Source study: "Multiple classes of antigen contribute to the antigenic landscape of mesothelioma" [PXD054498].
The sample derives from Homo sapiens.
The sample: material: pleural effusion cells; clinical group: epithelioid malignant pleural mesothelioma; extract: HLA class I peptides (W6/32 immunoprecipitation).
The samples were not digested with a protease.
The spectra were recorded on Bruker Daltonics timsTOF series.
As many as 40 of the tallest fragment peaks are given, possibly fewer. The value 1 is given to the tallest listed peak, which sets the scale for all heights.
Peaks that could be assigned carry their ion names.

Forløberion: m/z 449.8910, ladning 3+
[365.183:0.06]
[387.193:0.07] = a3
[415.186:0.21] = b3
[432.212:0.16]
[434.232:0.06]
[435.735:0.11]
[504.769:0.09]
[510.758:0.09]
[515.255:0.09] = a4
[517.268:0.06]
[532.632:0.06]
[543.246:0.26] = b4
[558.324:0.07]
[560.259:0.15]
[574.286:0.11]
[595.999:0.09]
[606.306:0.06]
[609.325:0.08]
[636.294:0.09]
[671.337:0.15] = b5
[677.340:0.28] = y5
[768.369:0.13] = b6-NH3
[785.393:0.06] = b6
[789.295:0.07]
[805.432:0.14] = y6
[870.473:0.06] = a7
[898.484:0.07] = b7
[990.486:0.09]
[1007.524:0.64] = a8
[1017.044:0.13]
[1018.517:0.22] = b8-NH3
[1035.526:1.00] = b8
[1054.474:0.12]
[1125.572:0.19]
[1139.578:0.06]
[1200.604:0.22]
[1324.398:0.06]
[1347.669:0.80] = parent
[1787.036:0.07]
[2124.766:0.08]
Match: REEQKNLHFF, 99%
Elemental formula: C61H90N18O17; Share of listed intensity explained: 63%; Bonds covered: 6 of 9; Protein match: Nuclear receptor-binding protein (NRBP1, Q9UHY1); Residues: 234-243; Species: Homo sapiens